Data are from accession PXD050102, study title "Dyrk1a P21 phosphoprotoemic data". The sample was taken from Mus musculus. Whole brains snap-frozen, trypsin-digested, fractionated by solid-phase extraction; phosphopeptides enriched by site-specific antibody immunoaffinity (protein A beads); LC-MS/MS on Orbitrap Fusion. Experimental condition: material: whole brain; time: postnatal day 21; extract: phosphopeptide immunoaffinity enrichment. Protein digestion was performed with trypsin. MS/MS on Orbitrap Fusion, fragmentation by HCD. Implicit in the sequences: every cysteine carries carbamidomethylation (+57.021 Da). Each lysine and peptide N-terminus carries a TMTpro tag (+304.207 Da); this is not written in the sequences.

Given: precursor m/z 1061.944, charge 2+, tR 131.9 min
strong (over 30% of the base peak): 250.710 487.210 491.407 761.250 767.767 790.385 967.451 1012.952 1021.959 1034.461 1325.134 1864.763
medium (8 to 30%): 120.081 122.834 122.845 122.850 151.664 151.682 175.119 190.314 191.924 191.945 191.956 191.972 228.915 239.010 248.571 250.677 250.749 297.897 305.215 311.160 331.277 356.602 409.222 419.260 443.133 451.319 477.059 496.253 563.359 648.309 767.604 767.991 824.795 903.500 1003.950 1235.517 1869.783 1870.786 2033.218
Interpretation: NCS[+79.9663]IDDEDFFSFSR
Reliability: secure, 99%
Elemental formula: C82[13C]7H129N20[15N]2O34PS | Theoretical neutral mass: 2121.8675 Da | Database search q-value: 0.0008 | Residues whose order the peaks leave open: C2-D6, E7-D8, F12-S13
Peak labels:
175.119,y1
409.222,y3
496.253,y4
790.385,y6
1034.461,y8
419.260,b1
648.309,b3-H3PO4
1235.517,b8-H3PO4
1012.952,precursor-H3PO4^2
120.081,imm F
305.215,whole tag